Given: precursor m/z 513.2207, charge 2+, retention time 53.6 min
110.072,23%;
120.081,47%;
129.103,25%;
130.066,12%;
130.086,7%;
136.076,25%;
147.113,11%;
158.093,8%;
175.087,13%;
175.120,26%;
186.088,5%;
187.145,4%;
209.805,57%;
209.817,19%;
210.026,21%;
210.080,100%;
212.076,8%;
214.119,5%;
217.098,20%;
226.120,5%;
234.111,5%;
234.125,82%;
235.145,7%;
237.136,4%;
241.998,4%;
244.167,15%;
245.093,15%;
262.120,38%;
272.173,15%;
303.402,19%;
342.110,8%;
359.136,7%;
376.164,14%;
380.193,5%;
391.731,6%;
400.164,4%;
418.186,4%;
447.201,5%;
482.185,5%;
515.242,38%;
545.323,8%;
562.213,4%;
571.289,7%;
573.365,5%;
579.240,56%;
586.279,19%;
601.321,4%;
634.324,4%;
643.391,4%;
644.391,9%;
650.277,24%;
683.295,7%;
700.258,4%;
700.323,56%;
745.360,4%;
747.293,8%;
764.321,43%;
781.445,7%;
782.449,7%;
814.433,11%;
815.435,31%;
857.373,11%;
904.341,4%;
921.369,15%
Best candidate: NFNAPM(+15.99)C(+57.02)R [almost certain]
Error: +4.8 ppm | Explained intensity: 46% | Backbone bonds with an ion: 5 of 7 | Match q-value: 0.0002 | Observed mass: 1024.427 Da
Identified fragments: immonium F = 120.081, y1-NH3 = 158.093, y1 = 175.120, a2 = 234.125, b2-NH3 = 245.093, b2 = 262.120, b3-NH3 = 359.136, b3 = 376.164, y3-CH4SO = 418.186, b4 = 447.201, y3 = 482.185, y4-CH4SO = 515.242, y4-NH3 = 562.213, y4 = 579.240, y5-CH4SO = 586.279, y5 = 650.277, y6-CH4SO = 700.323, y6-NH3 = 747.293, y6 = 764.321

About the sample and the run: Organism(s): Drosophila melanogaster. Cleavage enzyme: trypsin. How were the ions fragmented? By HCD.